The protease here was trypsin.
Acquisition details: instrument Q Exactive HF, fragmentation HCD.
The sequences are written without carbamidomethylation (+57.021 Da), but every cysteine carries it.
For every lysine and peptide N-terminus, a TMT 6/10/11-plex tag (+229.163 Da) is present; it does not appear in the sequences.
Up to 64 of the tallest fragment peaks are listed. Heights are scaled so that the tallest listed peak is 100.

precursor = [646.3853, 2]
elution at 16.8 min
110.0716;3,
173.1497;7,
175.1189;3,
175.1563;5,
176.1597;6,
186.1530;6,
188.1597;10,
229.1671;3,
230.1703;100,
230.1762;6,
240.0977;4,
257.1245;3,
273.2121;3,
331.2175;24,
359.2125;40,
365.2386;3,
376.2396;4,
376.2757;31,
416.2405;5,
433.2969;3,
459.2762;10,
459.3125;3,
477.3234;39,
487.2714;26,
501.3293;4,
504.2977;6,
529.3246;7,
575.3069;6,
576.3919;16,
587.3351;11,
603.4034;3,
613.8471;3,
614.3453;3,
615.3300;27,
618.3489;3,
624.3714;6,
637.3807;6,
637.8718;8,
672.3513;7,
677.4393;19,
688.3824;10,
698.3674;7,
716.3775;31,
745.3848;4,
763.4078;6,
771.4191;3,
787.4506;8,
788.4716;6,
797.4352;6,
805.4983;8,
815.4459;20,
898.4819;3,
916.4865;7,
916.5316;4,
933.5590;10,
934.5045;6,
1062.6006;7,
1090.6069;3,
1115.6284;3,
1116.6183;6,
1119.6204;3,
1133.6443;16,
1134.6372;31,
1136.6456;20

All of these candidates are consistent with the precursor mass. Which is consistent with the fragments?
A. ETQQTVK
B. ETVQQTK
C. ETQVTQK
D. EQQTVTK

It is D, EQQTVTK. The matched b and y ions number 6 for A, 6 for B, 4 for C and 12 for D.

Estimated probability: 99%
Peak annotations: 376.2757 -> y1 | 477.3234 -> y2 | 576.3919 -> y3 | 677.4393 -> y4 | 805.4983 -> y5 | 933.5590 -> y6 | 359.2125 -> b1 | 487.2714 -> b2 | 615.3300 -> b3 | 716.3775 -> b4 | 815.4459 -> b5 | 916.4865 -> b6 | 459.3125 -> y2-18 | 788.4716 -> y5-17 | 916.5316 -> y6-17 | 698.3674 -> b4-18 | 797.4352 -> b5-18 | 898.4819 -> b6-18 | 331.2175 -> a1 | 459.2762 -> a2 | 587.3351 -> a3 | 688.3824 -> a4 | 787.4506 -> a5 | 637.3807 -> precursor-18^2 | 637.8718 -> precursor-17^2 | 257.1245 -> int QQ | 230.1703 -> intact tag